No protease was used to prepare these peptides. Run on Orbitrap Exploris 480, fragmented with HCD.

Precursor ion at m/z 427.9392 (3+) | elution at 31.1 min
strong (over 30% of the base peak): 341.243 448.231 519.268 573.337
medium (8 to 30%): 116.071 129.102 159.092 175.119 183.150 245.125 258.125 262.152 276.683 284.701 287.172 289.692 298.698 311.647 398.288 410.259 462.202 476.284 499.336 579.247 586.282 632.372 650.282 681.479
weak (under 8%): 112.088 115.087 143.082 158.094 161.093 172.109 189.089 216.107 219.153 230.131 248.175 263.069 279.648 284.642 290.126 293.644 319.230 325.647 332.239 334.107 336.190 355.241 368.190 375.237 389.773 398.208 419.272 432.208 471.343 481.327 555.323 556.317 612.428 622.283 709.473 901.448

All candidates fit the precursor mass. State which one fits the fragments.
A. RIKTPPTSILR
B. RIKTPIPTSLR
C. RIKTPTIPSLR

Candidate B. Matches among the b and y ions: 4 for A, 10 for B and 5 for C.

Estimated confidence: 0.98
Peak assignments: 175.12 is y1 | 375.24 is y3 | 476.28 is y4 | 573.34 is y5 | 287.17 is y5++ | 398.29 is b3 | 499.34 is b4 | 298.70 is b5++ | 709.47 is b6 | 355.24 is b6++ | 158.09 is y1-NH3 | 230.13 is y4-NH3++ | 555.32 is y5-H2O | 481.33 is b4-H2O | 289.69 is b5-H2O++ | 471.34 is a4 | 681.48 is a6 | 112.09 is immonium R-NH3